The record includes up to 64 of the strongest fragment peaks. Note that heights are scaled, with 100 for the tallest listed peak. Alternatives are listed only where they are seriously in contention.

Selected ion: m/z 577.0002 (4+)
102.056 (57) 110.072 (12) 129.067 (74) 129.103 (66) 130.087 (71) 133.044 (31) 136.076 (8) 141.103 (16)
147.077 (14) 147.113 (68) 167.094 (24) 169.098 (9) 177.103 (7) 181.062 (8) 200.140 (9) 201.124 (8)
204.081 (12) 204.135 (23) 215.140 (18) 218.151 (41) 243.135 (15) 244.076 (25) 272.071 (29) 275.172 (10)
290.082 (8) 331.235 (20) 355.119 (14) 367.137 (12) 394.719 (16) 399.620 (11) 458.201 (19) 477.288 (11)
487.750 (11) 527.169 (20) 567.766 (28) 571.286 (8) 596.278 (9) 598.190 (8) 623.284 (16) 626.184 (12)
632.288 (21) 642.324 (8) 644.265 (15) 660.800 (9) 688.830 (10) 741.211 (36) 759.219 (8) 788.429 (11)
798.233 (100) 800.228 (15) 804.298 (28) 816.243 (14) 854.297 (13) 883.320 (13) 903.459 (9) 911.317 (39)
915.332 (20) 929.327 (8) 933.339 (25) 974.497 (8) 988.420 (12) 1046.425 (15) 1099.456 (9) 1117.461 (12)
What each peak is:
147.113,y1
218.151,y2
331.235,y3
788.429,y7
394.719,y7 2+
903.459,y8
974.497,y9
487.750,y9 2+
567.766,y10 2+
632.288,y11 2+
688.830,y12 2+
290.082,b2
816.243,b6
929.327,b7
129.103,y1-H2O
130.087,y1-NH3
200.140,y2-H2O
201.124,y2-NH3
623.284,y11-H2O 2+
272.071,b2-H2O
626.184,b4-H2O
798.233,b6-H2O
399.620,b6-H2O 2+
911.317,b7-H2O
102.056,a1
215.140,int. LE-CO
243.135,int. LE
355.119,int. C[Carbamidomethyl]H[Carbamidomethyl]
367.137,int. H[Carbamidomethyl]GD
458.201,int. ADDR
527.169,int. C[Carbamidomethyl]H[Carbamidomethyl]GD
110.072,Imm-H
133.044,Imm-C(cam)
Top candidate: EC[Carbamidomethyl]C[Carbamidomethyl]H[Carbamidomethyl]GDLLEC[Carbamidomethyl]ADDRADLAK
Confidence in the match: likely
Also possible: EC[Carbamidomethyl]C[Carbamidomethyl]HGD[Carbamidomethyl]LLEC[Carbamidomethyl]ADDRADLAK [unlikely]
Precursor neutral mass: 2303.972 Da

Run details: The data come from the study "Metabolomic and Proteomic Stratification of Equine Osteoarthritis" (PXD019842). Sample from Equus caballus. Synovial fluid treated with hyaluronidase and filtered; native or ProteoMiner-depleted; trypsin (plus Lys-C for depleted) digestion; nanoLC Q Exactive, 60, 90 or 120 min gradients. Sample conditions: material: synovial fluid; extract: ProteoMiner depleted. Digest: trypsin. Which instrument? Q Exactive.